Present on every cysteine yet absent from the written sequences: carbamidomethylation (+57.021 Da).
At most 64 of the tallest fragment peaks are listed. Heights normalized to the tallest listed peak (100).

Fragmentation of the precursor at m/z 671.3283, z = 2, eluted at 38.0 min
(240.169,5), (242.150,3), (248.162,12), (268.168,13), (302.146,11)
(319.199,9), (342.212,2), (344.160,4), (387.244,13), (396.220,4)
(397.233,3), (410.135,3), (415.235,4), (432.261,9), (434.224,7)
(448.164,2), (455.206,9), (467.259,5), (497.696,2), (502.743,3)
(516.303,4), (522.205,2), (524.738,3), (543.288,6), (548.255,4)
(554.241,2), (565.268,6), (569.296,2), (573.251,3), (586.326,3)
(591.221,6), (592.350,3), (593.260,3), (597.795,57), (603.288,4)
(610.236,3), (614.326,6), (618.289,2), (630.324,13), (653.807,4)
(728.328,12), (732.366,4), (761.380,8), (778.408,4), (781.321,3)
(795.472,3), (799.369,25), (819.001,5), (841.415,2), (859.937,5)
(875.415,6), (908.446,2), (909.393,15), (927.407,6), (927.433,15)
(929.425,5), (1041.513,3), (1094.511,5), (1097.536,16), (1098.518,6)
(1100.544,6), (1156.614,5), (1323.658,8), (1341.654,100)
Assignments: y2 +TK (248.162); y3 +A (319.199); y4 +D (434.224); y5 +M (565.268); y6 +Y (728.328); y7 +A (799.369); y8 +Q (927.433); y10 +GI (1097.536); y11^2 +P (597.795); b3 +FPG (302.146); b4 +I (415.235); b5 +Q (543.288); b6 +A (614.326); b8 +YM (908.446); b10 +DA (1094.511); y8-H2O^2 (455.206); a4 (387.244); p (1341.654); int. PGI (268.168); int. PGIQAY (630.324)
Shortlist:
  FPGIQAYMDATK (0.99)
PTMs: none
Precursor mass error: -1.1 ppm
Matched intensity: 64%
Bond coverage: 10 of 11
From protein: DNA polymerase I (polA, A0A0H3CCK5)
Stretches of unproven order: T11-K12

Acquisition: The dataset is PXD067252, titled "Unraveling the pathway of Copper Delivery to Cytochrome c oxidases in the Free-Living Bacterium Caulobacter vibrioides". The material is from Caulobacter vibrioides NA1000. The sample: strain: NA1000; material: whole cells. The protein sample was treated with trypsin for digestion. Acquisition instrument: timsTOF Pro.